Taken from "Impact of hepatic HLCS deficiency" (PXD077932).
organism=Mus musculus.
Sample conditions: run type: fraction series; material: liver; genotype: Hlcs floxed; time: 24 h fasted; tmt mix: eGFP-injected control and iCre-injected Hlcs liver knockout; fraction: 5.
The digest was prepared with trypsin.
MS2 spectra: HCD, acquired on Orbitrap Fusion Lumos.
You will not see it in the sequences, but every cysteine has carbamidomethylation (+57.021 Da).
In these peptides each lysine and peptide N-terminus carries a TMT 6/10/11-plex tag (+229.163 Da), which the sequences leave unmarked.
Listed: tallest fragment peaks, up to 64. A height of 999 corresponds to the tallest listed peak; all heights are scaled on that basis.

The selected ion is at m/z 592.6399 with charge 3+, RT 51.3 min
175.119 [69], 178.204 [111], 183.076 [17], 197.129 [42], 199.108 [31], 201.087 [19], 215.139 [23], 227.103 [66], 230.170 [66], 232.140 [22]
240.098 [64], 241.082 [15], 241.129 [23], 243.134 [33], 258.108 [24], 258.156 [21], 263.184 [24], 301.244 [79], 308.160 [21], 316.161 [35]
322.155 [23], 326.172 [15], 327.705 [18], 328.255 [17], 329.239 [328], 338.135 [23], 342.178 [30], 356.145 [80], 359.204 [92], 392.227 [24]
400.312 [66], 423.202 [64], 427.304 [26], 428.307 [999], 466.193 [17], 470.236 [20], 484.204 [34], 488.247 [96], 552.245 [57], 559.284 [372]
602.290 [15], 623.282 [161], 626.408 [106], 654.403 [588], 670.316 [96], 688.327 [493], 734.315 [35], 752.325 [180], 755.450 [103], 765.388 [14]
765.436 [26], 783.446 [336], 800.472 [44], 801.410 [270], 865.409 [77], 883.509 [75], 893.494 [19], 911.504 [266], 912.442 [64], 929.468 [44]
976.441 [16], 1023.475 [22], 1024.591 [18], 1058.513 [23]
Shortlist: {"VVPEEQLEAETM[Oxidation]R": "high, 99%"}
Modified residues: oxidation on M12
Molecular formula: C72[13C]4H127N18[15N]O27S
Precursor mass error: +0.3 ppm
Matched intensity: 90%
Protein's organism: Mus musculus
Order taken from the database: P3-E4
Assignments:
175.119: y_1
183.076: internal EA-H2O
197.129: internal VP
199.108: internal PE-CO
201.087: internal EA
215.139: internal LE-CO
227.103: internal PE
230.170: whole tag
240.098: internal EQ-H2O
243.134: internal LE
258.108: internal EQ
258.156: y_2-CH4SO
301.244: a_1
308.160: internal VPE-H2O
322.155: y_2
326.172: internal VPE
329.239: b_1
338.135: internal PEE-H2O
356.145: internal PEE
359.204: y_3-CH4SO
400.312: a_2
423.202: y_3
428.307: b_2
484.204: internal PEEQ
488.247: y_4-CH4SO
552.245: y_4
559.284: y_5-CH4SO
623.282: y_5
626.408: a_4
654.403: b_4
688.327: y_6-CH4SO
734.315: y_6-H2O
752.325: y_6
755.450: a_5
765.436: b_5-H2O
783.446: b_5
801.410: y_7-CH4SO
865.409: y_7
883.509: a_6
893.494: b_6-H2O
911.504: b_6
929.468: y_8-CH4SO
976.441: y_8-NH3
1024.591: b_7
1058.513: y_9-CH4SO